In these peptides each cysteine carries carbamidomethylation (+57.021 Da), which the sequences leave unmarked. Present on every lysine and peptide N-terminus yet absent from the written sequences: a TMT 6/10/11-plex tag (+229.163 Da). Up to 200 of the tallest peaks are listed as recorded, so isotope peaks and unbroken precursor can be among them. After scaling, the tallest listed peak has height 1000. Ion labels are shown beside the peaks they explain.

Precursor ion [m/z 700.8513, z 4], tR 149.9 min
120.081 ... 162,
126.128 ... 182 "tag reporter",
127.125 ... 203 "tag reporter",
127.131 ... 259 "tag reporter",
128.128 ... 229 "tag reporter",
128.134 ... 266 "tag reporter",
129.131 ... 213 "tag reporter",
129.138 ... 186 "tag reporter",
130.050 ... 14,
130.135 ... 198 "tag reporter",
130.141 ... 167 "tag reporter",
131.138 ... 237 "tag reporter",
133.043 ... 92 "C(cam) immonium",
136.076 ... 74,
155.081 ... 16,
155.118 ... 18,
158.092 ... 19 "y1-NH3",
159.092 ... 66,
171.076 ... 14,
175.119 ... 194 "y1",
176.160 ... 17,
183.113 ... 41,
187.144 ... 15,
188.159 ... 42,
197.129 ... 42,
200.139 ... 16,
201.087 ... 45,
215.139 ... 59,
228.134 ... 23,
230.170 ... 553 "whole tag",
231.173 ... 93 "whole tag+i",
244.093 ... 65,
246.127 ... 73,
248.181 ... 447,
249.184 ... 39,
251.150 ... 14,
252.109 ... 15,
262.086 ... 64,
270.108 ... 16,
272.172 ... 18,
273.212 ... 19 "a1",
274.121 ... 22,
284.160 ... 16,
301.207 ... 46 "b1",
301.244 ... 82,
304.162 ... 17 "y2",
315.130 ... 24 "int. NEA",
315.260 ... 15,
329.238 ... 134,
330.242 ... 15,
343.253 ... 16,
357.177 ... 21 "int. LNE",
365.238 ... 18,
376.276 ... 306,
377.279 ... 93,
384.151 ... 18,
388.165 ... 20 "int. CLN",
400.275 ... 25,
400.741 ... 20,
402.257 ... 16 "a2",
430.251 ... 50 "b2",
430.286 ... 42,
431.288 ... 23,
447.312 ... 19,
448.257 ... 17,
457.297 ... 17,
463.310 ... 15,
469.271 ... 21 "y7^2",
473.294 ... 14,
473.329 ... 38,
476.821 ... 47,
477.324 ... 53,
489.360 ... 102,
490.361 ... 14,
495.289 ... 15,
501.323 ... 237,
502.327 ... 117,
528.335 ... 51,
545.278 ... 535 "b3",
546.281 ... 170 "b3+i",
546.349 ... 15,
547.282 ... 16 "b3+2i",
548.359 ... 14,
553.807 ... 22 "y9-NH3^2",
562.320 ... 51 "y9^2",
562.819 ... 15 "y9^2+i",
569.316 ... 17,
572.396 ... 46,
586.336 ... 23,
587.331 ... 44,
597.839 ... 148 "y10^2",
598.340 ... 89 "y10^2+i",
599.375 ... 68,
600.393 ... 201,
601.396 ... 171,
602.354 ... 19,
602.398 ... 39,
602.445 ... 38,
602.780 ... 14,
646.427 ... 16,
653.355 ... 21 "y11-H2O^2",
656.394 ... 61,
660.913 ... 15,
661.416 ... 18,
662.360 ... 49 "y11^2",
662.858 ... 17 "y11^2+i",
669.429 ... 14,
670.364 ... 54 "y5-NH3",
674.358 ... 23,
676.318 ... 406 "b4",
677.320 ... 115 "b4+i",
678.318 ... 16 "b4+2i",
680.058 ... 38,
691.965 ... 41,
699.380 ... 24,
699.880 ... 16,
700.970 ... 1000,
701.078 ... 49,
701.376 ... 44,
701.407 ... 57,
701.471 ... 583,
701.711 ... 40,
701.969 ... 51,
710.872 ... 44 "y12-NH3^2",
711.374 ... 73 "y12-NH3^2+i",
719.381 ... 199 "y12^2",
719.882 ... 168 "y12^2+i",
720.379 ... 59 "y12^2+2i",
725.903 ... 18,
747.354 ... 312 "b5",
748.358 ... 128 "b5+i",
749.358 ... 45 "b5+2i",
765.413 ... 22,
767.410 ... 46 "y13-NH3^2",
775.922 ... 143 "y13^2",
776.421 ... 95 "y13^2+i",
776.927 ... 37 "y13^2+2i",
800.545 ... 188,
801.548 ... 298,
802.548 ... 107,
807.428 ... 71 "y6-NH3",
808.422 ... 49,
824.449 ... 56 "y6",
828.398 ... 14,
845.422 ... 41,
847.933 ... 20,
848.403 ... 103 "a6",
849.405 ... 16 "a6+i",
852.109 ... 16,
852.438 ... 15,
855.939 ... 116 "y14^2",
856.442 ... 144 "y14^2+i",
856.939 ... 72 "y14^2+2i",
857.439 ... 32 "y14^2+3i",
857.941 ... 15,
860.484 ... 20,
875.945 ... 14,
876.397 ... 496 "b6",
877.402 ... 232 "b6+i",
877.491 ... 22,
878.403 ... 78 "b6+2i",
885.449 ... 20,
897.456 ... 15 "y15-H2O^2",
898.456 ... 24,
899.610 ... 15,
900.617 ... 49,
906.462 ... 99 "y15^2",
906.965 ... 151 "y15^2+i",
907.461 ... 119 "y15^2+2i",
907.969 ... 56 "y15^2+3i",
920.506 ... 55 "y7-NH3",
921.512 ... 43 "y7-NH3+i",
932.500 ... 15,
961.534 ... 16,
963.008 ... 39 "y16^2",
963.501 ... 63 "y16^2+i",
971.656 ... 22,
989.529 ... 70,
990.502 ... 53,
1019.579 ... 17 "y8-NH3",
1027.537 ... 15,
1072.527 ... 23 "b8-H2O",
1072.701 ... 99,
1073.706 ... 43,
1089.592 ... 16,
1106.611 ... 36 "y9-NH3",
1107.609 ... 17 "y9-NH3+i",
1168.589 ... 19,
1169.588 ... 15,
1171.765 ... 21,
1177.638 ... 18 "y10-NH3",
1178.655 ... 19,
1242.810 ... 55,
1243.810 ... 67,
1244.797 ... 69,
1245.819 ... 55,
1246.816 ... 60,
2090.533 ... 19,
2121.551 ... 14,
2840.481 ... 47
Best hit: AEDMAELTCLNEASVLHNLRER
P(correct): 0.99
Modifications: only the fixed ones | Precursor mass error: -3.1 ppm | Explained intensity: 53% | Cleavages seen: 17 of 21 | Protein match: Myosin-14 (MYH14, Q7Z406) | Protein positions: 107-128 | Protein's organism: Homo sapiens | Neutral mass: 2799.376 Da

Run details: The sample derives from Homo sapiens. The sample: material: lung tissue; clinical group: never-smoker lung adenocarcinoma without EGFR or ALK alteration; extract: tryptic peptides, high-pH reversed-phase fraction, global proteome; fraction: 3. For digestion, trypsin was used. Measured on Q Exactive (HCD).